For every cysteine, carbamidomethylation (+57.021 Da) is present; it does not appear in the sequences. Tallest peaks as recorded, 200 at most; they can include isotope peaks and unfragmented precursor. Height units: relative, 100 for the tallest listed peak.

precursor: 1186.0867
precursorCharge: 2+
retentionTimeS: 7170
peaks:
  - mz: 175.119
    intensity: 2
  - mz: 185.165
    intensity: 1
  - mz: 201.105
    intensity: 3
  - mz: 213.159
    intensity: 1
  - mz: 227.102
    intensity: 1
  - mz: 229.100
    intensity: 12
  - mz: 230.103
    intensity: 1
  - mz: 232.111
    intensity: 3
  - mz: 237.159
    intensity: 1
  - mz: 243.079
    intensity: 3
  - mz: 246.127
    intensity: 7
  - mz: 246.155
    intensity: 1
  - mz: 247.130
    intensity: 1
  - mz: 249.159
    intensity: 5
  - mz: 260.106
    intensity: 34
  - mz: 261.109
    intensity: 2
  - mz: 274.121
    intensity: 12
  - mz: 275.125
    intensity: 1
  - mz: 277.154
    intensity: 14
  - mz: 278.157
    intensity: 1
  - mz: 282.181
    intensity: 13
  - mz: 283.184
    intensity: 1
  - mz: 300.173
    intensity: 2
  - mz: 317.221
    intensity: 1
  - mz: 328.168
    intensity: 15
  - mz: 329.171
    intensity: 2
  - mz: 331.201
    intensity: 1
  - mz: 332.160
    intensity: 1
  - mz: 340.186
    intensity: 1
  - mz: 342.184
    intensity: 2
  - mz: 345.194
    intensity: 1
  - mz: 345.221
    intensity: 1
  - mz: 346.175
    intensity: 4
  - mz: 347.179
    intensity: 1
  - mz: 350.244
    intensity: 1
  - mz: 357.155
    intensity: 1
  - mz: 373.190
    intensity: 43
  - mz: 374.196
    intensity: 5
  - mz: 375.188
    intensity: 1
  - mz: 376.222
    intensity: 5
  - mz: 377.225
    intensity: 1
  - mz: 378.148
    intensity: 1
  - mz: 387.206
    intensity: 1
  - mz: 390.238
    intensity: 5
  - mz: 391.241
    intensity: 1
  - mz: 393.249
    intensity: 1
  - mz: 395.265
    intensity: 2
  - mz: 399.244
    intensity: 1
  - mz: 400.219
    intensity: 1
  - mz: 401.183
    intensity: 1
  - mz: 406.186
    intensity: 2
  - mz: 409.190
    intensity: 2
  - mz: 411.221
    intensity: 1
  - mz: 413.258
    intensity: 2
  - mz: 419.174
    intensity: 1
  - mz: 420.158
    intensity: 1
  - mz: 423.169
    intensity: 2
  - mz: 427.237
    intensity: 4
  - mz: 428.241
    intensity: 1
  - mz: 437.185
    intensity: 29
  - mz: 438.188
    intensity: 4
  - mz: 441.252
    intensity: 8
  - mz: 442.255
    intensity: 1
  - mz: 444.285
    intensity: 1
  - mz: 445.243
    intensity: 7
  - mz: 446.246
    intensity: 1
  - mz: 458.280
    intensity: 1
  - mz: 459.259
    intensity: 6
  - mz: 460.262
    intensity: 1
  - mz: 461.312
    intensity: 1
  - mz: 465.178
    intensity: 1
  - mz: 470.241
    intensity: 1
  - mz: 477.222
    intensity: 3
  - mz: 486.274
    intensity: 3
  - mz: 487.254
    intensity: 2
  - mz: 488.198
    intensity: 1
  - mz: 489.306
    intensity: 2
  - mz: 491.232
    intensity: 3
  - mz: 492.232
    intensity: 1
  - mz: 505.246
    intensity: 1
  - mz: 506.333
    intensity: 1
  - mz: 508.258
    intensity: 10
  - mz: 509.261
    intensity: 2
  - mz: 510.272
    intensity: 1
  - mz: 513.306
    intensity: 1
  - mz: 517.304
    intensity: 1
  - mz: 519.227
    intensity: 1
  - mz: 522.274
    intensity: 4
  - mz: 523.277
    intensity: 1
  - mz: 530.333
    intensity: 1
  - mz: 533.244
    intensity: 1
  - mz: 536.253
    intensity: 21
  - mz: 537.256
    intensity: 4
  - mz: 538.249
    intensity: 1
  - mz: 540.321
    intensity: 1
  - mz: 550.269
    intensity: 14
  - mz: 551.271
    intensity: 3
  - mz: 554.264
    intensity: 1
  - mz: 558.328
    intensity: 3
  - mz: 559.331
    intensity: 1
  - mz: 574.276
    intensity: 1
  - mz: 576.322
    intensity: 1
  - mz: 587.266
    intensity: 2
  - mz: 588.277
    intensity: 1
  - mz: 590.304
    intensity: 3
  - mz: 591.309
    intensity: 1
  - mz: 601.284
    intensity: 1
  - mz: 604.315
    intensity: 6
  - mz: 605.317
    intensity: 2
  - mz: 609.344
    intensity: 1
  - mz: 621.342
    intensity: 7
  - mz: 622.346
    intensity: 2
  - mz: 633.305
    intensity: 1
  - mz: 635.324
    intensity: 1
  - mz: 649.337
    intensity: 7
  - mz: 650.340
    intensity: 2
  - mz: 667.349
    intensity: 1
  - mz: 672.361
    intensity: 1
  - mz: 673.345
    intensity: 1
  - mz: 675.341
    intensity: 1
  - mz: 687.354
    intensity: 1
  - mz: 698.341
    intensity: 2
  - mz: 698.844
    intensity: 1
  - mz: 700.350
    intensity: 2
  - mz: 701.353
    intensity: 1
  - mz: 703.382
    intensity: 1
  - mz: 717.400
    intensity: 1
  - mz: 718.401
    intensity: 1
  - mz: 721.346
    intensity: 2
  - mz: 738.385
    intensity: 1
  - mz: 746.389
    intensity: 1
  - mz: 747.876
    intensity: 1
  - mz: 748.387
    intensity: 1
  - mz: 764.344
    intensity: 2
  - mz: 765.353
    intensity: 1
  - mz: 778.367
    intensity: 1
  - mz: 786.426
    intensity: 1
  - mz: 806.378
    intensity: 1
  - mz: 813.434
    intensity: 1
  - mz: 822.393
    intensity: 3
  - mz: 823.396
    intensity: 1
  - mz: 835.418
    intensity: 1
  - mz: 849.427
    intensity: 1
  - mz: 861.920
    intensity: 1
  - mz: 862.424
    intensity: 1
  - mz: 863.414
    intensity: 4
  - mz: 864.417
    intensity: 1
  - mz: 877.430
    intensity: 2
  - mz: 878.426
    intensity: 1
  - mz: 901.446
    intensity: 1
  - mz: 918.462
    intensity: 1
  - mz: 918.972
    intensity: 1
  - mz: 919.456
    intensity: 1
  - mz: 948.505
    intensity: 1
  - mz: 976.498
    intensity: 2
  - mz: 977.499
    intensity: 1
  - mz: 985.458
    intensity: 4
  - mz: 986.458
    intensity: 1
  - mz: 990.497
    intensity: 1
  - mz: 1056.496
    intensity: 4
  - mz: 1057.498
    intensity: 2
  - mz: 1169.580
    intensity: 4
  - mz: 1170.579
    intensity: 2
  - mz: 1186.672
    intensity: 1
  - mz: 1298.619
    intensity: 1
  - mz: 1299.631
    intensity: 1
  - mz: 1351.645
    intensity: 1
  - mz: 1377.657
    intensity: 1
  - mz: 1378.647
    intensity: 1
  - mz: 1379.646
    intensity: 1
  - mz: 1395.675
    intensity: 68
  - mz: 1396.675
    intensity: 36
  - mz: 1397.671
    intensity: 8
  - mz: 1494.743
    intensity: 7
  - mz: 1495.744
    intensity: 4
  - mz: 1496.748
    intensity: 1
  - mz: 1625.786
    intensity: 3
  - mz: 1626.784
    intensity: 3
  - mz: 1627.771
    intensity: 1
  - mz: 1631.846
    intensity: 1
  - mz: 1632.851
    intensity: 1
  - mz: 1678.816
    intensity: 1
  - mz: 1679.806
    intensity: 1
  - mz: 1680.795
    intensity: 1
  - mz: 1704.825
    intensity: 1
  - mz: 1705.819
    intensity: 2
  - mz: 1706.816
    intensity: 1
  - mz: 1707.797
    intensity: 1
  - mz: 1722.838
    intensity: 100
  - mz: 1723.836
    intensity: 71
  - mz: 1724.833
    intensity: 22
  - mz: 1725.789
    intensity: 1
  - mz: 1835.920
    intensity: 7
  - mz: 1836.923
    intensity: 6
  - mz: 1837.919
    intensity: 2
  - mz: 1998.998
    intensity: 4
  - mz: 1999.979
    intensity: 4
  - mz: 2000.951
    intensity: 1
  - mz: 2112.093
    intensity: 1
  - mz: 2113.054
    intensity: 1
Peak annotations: 175.119 [y1 +R] | 246.155 [y2 +A] | 406.186 [y3 +C] | 477.222 [y4 +A] | 590.304 [y5 +L] | 721.346 [y6 +M] | 822.393 [y7 +T] | 985.458 [y8 +Y] | 1056.496 [y9 +A] | 1169.580 [y10 +L] | 1298.619 [y11 +E] | 1395.675 [y12 +P] | 698.341 [y12(2+)] | 1494.743 [y13 +V] | 747.876 [y13(2+)] | 1625.786 [y14 +M] | 1722.838 [y15 +P] | 861.920 [y15(2+)] | 1835.920 [y16 +L] | 918.462 [y16(2+)] | 1998.998 [y17 +Y] | 260.106 [b2 +VC] | 373.190 [b3 +I] | 536.253 [b4 +Y] | 649.337 [b5 +L] | 746.389 [b6 +P] | 877.430 [b7 +M] | 976.498 [b8 +V] | 1377.657 [y12-H2O] | 1378.647 [y12-NH3] | 1704.825 [y15-H2O] | 1705.819 [y15-NH3] | 232.111 [a2] | 345.194 [a3] | 508.258 [a4] | 621.342 [a5] | 948.505 [a8] | 201.105 [internal PM-CO] | 227.102 [internal PE] | 229.100 [internal PM] | 246.127 [internal CI-CO] | 249.159 [internal IY-CO] | 274.121 [internal CI] | 277.154 [internal IY] | 328.168 [internal PMV] | 340.186 [internal PEL] | 342.184 [internal LPM] | 390.238 [internal IYL] | 411.221 [internal PELA] | 437.185 [internal CIY] | 441.252 [internal LPMV] | 505.246 [internal YLPM] | 550.269 [internal CIYL] | 554.264 [internal PMVPE] | 667.349 [internal PMVPEL] | 230.103 [internal PM 13C] | 247.130 [internal CI-CO 13C] | 261.109 [b2 13C] | 275.125 [internal CI 13C] | 278.157 [internal IY 13C] | 329.171 [internal PMV 13C] | 374.196 [b3 13C] | 391.241 [internal IYL 13C] | 438.188 [internal CIY 13C] | 442.255 [internal LPMV 13C] | 509.261 [a4 13C] | 537.256 [b4 13C] | 551.271 [internal CIYL 13C] | 591.309 [y5 13C] | 622.346 [a5 13C] | 650.340 [b5 13C] | 698.844 [y12(2+) 13C] | 823.396 [y7 13C] | 862.424 [y15(2+) 13C] | 878.426 [b7 13C] | 977.499 [b8 13C] | 986.458 [y8 13C] | 1057.498 [y9 13C] | 1170.579 [y10 13C] | 1299.631 [y11 13C] | 1379.646 [y12-NH3 13C] | 1396.675 [y12 13C] | 1397.671 [y12 13C2] | 1495.744 [y13 13C] | 1496.748 [y13 13C2] | 1626.784 [y14 13C] | 1706.816 [y15-NH3 13C] | 1723.836 [y15 13C] | 1724.833 [y15 13C2] | 1836.923 [y16 13C] | 1837.919 [y16 13C2]
Plausible peptides:
1) VCIYLPMVPELAYTMLACAR: confident, 99%
Monoisotopic mass: 2370.1608 Da; Precursor error: -0.8 ppm; Share of listed intensity explained: 82%; Protein match: Acetyl-coenzyme A synthetase (acsA, Q1D030); Location: 136-155; Taxon: Myxococcus xanthus; Neutral mass: 2370.159 Da

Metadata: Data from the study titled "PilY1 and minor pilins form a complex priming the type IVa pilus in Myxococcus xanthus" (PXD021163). The sample was sourced from Myxococcus xanthus DK 1622. enzyme=trypsin. Mass spectrometer: Q Exactive.